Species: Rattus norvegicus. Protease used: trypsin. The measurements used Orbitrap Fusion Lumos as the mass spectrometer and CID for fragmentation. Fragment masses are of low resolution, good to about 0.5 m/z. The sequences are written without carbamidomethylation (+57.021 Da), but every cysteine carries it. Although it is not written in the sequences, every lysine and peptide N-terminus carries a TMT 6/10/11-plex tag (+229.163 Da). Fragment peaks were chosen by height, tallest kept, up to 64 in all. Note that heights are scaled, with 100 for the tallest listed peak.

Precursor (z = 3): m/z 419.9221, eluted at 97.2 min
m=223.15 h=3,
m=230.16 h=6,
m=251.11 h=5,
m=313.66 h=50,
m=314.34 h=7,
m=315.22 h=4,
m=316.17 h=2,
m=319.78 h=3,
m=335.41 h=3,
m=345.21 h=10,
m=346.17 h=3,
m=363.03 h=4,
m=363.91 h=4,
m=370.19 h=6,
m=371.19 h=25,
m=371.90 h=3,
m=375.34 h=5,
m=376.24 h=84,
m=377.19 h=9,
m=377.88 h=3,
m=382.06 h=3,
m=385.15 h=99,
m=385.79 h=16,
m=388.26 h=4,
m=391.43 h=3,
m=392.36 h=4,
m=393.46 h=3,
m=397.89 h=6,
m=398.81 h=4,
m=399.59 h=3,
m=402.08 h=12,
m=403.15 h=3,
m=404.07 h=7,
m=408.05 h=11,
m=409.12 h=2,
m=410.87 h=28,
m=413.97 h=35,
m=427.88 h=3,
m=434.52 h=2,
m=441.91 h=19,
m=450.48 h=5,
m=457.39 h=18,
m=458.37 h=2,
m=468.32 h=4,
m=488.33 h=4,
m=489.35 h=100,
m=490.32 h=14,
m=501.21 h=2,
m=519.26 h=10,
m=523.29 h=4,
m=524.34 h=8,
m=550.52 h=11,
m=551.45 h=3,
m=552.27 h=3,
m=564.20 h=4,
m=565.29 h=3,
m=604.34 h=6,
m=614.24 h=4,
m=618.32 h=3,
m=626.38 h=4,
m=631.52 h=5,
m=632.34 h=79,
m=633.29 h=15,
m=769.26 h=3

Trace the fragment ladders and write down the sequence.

The precursor has m/z 419.9221 and charge 3+, which gives a neutral mass of 1256.744 Da.

y ions, from the C-terminus, starting at water plus a proton (19.018):
y1 376.24: +357.22 = K(+229.16)
y2 489.35: +113.11 = L/I
y3 626.38: +137.03 = H
MH+ - last y ion: 631.37 = a stretch that the mass alone does not identify

b series, N-terminal end first, starting from the mass of a proton (1.007):
b1 345.21: +344.20 = D with the terminal +229.16
b3 519.26: +174.05 = perhaps S + S
b4 632.34: +113.08 = L/I
From the final b ion to the whole peptide (MH+ minus water): 607.40 = a stretch that the mass alone does not identify

These singly charged ions give only part of the sequence: D{174.05}LHLK. I and L are not distinguished.

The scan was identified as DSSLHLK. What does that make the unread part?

174.05 Da is SS, whose residues add up to 174.064.
Peptide mass: 1256.749 Da (calculated).

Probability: 99%
What each peak is:
376.24 y1 +K
489.35 y2 +L
626.38 y3 +H
313.66 y3++
457.39 y6++ +SSL
345.21 b1 +D
519.26 b3 +SS
632.34 b4 +L
385.15 b5++ +H
441.91 b6++ +L
501.21 b3-H2O
377.19 y1 isotope
490.32 y2 isotope
633.29 b4 isotope